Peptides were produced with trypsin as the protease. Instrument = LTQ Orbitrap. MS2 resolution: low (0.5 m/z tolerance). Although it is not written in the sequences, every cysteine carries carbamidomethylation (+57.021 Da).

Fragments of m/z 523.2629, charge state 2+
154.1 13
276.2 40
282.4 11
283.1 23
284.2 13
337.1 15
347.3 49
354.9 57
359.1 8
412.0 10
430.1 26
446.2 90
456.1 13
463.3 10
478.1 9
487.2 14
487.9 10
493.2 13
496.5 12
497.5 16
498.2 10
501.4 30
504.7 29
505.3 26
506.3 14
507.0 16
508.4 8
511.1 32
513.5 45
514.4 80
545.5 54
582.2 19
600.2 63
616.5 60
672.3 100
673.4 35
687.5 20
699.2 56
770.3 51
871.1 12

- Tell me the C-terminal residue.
  Arginine, symbol R.

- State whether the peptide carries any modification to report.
  No modifications to list.

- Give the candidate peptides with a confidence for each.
  GGDEAAVVATR
Match probability: 0.99
Runners-up: -

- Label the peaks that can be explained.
  y2	276.2
y3	347.3
b4	359.1
b5	430.1
y4	446.2
b6	501.4
parent-H2O(2+)	514.4
y5	545.5
b7-H2O	582.2
b7	600.2
y6	616.5
y7	687.5
b8	699.2
b9	770.3

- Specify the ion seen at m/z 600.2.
  m/z 600.2 is b7: the first 7 residues (GGDEAAV), charge 1+.

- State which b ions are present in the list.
  b4, b5, b6, b7, b8 and b9.

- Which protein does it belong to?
  Cell division protein ftsZ, putative, expressed (LOC_Os03g44420, Q10G26), residues 63 to 73; number of other genes with the same peptide: 1.